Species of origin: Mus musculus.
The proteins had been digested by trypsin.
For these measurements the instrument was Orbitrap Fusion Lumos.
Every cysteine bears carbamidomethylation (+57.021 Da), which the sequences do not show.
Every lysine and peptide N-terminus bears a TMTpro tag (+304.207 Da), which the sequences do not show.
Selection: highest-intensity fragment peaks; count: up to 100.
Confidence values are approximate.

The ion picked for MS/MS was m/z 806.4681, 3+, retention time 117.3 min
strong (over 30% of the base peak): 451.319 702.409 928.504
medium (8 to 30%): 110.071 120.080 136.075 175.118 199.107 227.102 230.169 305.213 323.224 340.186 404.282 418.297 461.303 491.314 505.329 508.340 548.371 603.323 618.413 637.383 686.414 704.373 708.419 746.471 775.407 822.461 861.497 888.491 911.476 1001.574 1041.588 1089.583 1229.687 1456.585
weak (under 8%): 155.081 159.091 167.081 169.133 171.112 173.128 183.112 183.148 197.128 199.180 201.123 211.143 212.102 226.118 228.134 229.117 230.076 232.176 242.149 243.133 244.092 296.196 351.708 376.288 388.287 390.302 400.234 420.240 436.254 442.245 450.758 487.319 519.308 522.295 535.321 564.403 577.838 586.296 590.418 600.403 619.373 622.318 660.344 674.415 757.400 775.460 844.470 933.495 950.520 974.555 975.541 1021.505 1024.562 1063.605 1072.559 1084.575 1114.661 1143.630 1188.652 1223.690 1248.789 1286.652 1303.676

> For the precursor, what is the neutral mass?
2416.382 Da [(m/z − 1.00728) × 3].

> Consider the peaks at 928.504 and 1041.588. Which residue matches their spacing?
The difference is 113.084, which corresponds to leucine or isoleucine (L/I), residue mass 113.084.

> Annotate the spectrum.
451.319 is y1, 508.340 is y2, 637.383 is y3, 708.419 is y4, 822.461 is y5, 950.520 is y6, 1063.605 is y7, 404.282 is b1, 491.314 is b2, 702.409 is b4, 928.504 is b6, 1041.588 is b7, 619.373 is y3-H2O, 933.495 is y6-NH3, 911.476 is b6-NH3, 1024.562 is b7-NH3, 1223.690 is b9-H2O, 376.288 is a1, 674.415 is a4, 340.186 is int(PEL), 305.213 is whole tag

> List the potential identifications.
VSPNPELLSLLQNAEGK
Chance of being right: 99%
Alternative assignments: none in contention

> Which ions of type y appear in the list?
y1, y2, y3, y4, y5, y6 and y7.

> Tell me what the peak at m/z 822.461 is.
m/z 822.461 is due to y5, that is, the last 5 residues (NAEGK), charge 1+.

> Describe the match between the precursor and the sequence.
Referenced to the computed m/z of 806.4680, the error is +0.1 ppm.

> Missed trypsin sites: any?
No missed sites.